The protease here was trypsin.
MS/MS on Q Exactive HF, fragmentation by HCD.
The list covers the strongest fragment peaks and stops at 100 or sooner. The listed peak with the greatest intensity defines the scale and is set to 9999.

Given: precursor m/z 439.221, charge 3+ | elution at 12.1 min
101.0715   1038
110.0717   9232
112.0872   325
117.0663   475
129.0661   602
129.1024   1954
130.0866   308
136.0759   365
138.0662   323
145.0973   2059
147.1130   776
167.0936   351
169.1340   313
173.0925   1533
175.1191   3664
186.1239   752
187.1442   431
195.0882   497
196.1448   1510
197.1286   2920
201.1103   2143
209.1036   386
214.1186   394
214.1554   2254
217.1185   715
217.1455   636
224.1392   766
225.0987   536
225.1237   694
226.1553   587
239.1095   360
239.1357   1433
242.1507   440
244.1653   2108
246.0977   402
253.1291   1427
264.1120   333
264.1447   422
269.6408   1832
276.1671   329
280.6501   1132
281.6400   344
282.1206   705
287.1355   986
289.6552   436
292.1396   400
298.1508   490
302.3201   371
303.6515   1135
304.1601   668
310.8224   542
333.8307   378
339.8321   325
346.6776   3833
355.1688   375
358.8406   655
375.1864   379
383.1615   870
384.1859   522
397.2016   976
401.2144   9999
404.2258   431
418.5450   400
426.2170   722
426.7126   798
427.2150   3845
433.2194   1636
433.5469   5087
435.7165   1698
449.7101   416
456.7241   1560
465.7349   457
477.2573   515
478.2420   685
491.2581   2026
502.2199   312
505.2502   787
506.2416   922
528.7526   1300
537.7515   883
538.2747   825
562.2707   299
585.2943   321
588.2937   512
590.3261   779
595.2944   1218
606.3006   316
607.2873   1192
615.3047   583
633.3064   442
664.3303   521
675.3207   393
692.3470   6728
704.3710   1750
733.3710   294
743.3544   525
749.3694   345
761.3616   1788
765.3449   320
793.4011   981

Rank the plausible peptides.
QLGSHTPGHPER, 0.99

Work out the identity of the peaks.
101.0715 [a1] | 110.0717 [imm(H)] | 112.0872 [imm(R-NH3)] | 167.0936 [int. GH-CO] | 175.1191 [y1] | 195.0882 [int. GH] | 201.1103 [y3++] | 214.1554 [a2] | 224.1392 [b2-H2O] | 225.0987 [int. SH] | 225.1237 [b2-NH3] | 242.1507 [b2] | 253.1291 [b5-H2O++] | 269.6408 [y4++] | 282.1206 [int. GSH] | 287.1355 [y2-NH3] | 292.1396 [int. PGH] | 298.1508 [y5++] | 303.6515 [b6-H2O++] | 304.1601 [y2] | 339.8321 [y9+++] | 346.6776 [y6++] | 358.8406 [y10+++] | 384.1859 [y3-NH3] | 397.2016 [y7++] | 401.2144 [y3] | 433.2194 [precursor-H2O+++] | 433.5469 [precursor-NH3+++] | 449.7101 [b9-NH3++] | 456.7241 [y8-H2O++] | 465.7349 [y8++] | 505.2502 [b5-H2O] | 506.2416 [b5-NH3] | 528.7526 [y10-H2O++] | 538.2747 [y4] | 562.2707 [b11-H2O++] | 585.2943 [y11-H2O++] | 595.2944 [y5] | 606.3006 [b6-H2O] | 607.2873 [b6-NH3] | 675.3207 [y6-NH3] | 692.3470 [y6] | 761.3616 [b8-NH3] | 793.4011 [y7]